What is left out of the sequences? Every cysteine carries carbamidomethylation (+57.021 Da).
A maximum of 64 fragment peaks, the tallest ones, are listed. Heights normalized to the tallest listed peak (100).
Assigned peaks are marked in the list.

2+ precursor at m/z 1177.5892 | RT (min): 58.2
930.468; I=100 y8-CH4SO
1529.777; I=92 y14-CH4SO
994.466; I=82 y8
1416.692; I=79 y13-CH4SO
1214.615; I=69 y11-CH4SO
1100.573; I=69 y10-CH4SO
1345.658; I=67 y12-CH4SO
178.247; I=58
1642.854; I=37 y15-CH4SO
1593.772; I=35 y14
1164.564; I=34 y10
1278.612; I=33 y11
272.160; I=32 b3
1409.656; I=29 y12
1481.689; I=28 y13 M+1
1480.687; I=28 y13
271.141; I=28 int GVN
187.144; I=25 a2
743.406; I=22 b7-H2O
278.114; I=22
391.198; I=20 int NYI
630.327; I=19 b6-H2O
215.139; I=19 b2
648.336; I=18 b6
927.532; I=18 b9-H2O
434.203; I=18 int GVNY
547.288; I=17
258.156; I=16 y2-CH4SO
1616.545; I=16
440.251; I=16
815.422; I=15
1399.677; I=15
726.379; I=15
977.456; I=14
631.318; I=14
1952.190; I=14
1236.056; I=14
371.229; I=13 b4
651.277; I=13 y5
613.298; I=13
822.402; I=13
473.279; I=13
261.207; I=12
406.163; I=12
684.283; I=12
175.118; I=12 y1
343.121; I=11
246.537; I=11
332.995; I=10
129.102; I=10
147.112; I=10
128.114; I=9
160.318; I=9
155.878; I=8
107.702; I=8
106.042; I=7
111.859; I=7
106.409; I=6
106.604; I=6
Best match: TLGVNYILAMNGLPVFAEEM(+15.99)R (prob. 0.90)
Chemical formula: C105H168N26O31S2
Mass error: -7.3 ppm
Explained intensity: 72%
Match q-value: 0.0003

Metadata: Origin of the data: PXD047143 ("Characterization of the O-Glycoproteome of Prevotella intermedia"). The sample originates from Prevotella intermedia ATCC 25611 = DSM 20706. Digestion: trypsin. The instrument in this experiment was Orbitrap Fusion Lumos.